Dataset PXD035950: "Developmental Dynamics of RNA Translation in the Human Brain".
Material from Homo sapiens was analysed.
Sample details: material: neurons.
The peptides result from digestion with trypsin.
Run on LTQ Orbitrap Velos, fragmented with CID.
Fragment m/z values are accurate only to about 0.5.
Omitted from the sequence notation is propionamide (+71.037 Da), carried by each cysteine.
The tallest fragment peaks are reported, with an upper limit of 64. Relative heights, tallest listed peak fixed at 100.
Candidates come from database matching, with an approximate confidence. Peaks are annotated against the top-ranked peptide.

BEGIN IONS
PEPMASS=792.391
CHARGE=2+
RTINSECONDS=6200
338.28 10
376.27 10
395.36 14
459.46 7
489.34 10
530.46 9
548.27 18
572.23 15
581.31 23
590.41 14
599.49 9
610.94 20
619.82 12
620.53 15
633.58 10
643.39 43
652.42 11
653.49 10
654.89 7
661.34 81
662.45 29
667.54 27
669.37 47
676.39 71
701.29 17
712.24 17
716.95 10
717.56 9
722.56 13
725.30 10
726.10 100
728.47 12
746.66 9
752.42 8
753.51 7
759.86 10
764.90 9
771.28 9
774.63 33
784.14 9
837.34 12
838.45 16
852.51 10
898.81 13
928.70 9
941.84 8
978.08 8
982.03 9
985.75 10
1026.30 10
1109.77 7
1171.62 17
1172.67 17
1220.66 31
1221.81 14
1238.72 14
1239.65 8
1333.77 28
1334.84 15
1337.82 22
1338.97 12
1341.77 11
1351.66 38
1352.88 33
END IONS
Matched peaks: y6 at 701.29 | y7 at 838.45 | y9 at 1171.62 | y11 at 1341.77 | b5 at 599.49 | b9 at 1109.77 | b10 at 1238.72 | b11 at 1351.66 | b11^2 at 676.39 | b12^2 at 726.10 | b4-H2O at 395.36 | b5-H2O at 581.31 | b10-H2O at 1220.66 | b11-H2O at 1333.77 | b10-H2O 13C at 1221.81 | b10 13C at 1239.65 | b11-H2O 13C at 1334.84
Best match: EIGLWFHPEELVD
Posterior probability: 0.99
Share of listed intensity explained: 37%; Bond coverage: 9 of 12; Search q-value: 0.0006; Protein: Nucleoside diphosphate kinase A (NME1, P15531); Residues: 129-141; Species: Homo sapiens; Precursor neutral mass: 1582.767 Da; Termini: one end was not made by the enzyme; Order taken from the database: E1-I2, G3-L4, P8-E9